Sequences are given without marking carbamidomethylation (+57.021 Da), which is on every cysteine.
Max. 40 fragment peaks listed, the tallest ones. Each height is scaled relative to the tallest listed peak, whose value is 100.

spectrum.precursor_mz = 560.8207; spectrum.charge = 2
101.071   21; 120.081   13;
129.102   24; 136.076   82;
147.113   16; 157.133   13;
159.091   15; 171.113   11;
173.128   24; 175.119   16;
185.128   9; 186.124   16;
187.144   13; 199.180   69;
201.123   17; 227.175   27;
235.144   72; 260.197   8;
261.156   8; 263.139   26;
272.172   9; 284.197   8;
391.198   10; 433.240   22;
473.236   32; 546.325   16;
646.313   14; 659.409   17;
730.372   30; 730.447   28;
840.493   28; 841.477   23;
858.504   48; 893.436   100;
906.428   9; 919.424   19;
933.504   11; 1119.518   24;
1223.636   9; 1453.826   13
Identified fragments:
- imm. Q, 101.071
- y1-H2O, 129.102
- imm. Y, 136.076
- y1, 147.113
- int(AL-CO), 157.133
- int(AL), 185.128
- int(LL-CO), 199.180
- int(LL), 227.175
- a2, 235.144
- y2, 261.156
- b2, 263.139
- b3, 391.198
- y4, 433.240
- y5, 546.325
- y6, 659.409
- y7, 730.447
- y8-H2O, 840.493
- y8-NH3, 841.477
- y8, 858.504
Match: YVQALLTANK
Match confidence: 99%
Precursor neutral mass: 1119.627 Da
Stretches of unproven order: Y1-V2, T7-A8

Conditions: Sample origin: Nicotiana benthamiana. Recorded for this sample: material: leaf nuclear fractions and isolated Cajal bodies; extract: fluorescence-activated sorted nuclei and particles, crosslink reversed; method: label-free, Orbitrap Exploris 480, top20 HCD; pooled peak list. Cleavage enzyme: trypsin. Charge deconvolution was applied to those fragments whose charge was readable.